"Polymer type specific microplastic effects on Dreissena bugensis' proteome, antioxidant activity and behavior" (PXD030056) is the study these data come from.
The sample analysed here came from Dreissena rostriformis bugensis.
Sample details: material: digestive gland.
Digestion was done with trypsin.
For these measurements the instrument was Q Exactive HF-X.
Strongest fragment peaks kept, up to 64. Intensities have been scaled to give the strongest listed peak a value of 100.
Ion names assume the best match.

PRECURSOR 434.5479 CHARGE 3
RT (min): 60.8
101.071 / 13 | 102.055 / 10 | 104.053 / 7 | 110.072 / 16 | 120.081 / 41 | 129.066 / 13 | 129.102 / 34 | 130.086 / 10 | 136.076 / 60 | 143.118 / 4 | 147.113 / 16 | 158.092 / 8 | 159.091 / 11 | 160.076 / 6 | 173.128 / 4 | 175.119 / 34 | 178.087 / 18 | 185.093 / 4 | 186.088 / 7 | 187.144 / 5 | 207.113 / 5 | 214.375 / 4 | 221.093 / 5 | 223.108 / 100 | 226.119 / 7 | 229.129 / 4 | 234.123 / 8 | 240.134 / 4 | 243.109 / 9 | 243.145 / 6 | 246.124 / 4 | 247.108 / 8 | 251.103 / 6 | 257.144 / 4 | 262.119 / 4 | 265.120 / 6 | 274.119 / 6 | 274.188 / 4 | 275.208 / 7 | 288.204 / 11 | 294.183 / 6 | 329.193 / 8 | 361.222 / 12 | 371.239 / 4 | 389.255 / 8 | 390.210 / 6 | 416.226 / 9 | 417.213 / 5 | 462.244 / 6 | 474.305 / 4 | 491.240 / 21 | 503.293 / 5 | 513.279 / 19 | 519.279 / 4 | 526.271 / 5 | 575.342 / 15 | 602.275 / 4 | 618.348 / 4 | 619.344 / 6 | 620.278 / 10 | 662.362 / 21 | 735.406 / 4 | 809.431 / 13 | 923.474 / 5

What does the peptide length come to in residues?
Its length is 11 residues.

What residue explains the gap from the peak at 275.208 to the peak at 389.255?
The separation is 114.047, consistent with asparagine (N) at residue mass 114.043.

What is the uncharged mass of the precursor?
1300.622 Da; that is (m/z − 1.00728) times 3.

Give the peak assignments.
147.11: y1
275.21: y2
389.26: y3
662.36: y5
809.43: y6
923.47: y7
462.24: y7^2
526.27: y9^2
251.10: b2
129.10: y1-18
130.09: y1-17
371.24: y3-18
223.11: a2
101.07: internal GA-28
129.07: internal GA
158.09: internal AN-28
186.09: internal AN
221.09: internal YG
234.12: internal NF-28
243.11: internal GAN
243.15: internal NK
246.12: internal SW-28
262.12: internal NF
274.12: internal SW
120.08: F immonium
136.08: Y immonium
159.09: W immonium

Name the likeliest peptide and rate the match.
1. SYGANFSWNKK	99%

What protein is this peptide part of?
NADH dehydrogenase [ubiquinone] iron-sulfur protein 4, mitochondrial (DPMN_113720, A0A9D4KIR6, Dreissena polymorpha), residues 153 to 163.

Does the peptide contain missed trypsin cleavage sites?
Missed cleavages: 1; C-terminal to K10.

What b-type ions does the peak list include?
b2.

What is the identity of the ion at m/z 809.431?
The m/z 809.431 peak is y6, meaning the last 6 residues (FSWNKK), charge 1+.